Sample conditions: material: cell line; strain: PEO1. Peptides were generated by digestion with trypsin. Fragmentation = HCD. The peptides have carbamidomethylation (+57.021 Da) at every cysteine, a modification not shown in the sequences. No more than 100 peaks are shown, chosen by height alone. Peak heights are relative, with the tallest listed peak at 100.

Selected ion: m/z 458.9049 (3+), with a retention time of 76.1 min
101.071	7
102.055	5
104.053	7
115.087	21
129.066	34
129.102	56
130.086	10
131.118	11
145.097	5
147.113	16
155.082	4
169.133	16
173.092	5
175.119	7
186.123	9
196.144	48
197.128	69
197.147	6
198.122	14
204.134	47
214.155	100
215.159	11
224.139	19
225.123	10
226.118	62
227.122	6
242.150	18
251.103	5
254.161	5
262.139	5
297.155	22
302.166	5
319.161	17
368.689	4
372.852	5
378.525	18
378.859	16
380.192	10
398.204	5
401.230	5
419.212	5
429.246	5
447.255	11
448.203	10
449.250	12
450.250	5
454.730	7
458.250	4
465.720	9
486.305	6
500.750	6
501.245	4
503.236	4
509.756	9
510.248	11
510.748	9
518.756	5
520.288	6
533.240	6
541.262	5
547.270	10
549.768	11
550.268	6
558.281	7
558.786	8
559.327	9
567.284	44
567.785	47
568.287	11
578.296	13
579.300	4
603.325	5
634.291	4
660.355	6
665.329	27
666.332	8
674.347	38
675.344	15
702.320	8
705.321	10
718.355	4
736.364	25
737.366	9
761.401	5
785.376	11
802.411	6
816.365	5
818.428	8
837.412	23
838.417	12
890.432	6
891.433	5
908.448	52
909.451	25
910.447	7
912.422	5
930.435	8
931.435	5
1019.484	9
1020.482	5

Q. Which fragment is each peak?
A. y1 = 147.113, y2 = 204.134, y3 = 319.161, y4 = 447.255, y5 = 578.296, y6 = 665.329, y7 = 736.364, y7++ = 368.689, y8 = 837.412, y8++ = 419.212, y9 = 908.448, y9++ = 454.730, y10++ = 518.756, y11++ = 567.284, y11+++ = 378.525, b2 = 242.150, y1-H2O = 129.102, y1-NH3 = 130.086, y2-H2O = 186.123, y4-H2O = 429.246, y7-H2O = 718.355, y9-H2O = 890.432, y10-NH3 = 1019.484, y10-H2O++ = 509.756, y10-NH3++ = 510.248, y11-H2O++ = 558.281, b2-H2O = 224.139, b2-NH3 = 225.123, b4-H2O = 449.250, b5-H2O = 520.288, a1 = 101.071, a2 = 214.155, internal AT-CO = 145.097, internal AT-H2O = 155.082, internal AT = 173.092, internal PQ-CO = 198.122, internal PQ = 226.118, internal PQA = 297.155, internal PQAT = 398.204, Imm-M = 104.053, a2 isotope = 215.159, internal PQ isotope = 227.122, y11+++ isotope = 378.859, b4-H2O isotope = 450.250, y10-NH3++ isotope = 510.748, y11-H2O++ isotope = 558.786, y11++ isotope = 567.785, y11++ 2nd isotope = 568.287, y5 isotope = 579.300, y6 isotope = 666.332, y7 isotope = 737.366, y8 isotope = 838.417, y9-H2O isotope = 891.433, y9 isotope = 909.451, y9 2nd isotope = 910.447, y10-NH3 isotope = 1020.482

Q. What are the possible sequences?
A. QIPQATASMKDGK
Assignment confidence: almost certain
Alternative assignments: none in contention